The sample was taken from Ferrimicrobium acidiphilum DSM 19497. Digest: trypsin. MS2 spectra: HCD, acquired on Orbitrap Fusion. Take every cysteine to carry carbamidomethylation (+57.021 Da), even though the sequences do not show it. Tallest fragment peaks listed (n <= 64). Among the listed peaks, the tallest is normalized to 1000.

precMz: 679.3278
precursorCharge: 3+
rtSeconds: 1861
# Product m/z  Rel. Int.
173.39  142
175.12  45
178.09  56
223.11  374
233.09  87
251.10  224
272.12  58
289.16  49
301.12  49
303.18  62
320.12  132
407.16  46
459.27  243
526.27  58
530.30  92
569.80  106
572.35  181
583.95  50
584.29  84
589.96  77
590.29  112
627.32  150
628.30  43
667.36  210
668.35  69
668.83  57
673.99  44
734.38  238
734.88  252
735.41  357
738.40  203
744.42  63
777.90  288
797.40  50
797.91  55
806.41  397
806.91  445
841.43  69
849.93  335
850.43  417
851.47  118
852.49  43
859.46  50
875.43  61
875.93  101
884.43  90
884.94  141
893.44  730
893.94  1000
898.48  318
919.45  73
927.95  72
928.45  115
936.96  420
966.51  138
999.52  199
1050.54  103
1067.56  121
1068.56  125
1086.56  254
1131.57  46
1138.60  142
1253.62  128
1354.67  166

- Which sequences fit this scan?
  YSSSGSLTDATDLAHNLGAR (0.99)

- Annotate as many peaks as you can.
  175.12: y_1; 223.11: a_2; 233.09: b_2-18; 251.10: b_2; 303.18: y_3; 320.12: b_3-18; 407.16: b_4-18; 530.30: y_5; 569.80: y_11^2; 627.32: y_12^2; 667.36: y_6; 668.83: y_13-18^2; 734.38: y_14^2; 734.88: y_14^2 13C; 738.40: y_7; 777.90: y_15^2; 797.40: y_16-18^2; 797.91: y_16-18^2 13C; 806.41: y_16^2; 806.91: y_16^2 13C; 849.93: y_17^2; 850.43: y_17^2 13C; 884.43: y_18-18^2; 884.94: y_18-18^2 13C; 893.44: y_18^2; 893.94: y_18^2 13C; 927.95: y_19-18^2; 928.45: y_19-17^2; 936.96: y_19^2; 966.51: y_9; 1050.54: y_10-17; 1067.56: y_10; 1068.56: y_10 13C; 1138.60: y_11; 1253.62: y_12; 1354.67: y_13

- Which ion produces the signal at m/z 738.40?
  Peak at m/z 738.40, assigned y_7: the last 7 residues (AHNLGAR), charge 1+.

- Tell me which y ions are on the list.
  y1, y3, y5, y6, y7, y9, y10, y11, y12, y13, y14, y15, y16, y17, y18 and y19.